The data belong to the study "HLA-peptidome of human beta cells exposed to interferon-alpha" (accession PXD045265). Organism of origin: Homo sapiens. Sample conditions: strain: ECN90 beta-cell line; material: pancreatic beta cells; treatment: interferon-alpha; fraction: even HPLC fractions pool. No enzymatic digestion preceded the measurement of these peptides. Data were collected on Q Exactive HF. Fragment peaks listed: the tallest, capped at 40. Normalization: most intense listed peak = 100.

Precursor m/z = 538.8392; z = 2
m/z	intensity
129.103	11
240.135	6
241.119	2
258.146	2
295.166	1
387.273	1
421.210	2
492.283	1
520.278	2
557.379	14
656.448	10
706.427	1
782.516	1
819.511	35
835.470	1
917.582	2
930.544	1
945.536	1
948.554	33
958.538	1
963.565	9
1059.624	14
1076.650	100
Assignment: KEVAKIIYI (highly likely)
Mass error: -0.3 ppm
Bonds covered: 2 of 8
Neutral mass: 1075.664 Da
Ions assigned: {"295.166": "y2", "258.146": "b2", "782.516": "b7", "240.135": "b2-H2O", "241.119": "b2-NH3"}
Looks chimeric with: KEYVGIVRL, 2+, precursor 538.83. Ions: y3 387.273, b3 421.210, b4 520.278, y5 557.379, y6 656.448, y7 819.511, y8 948.554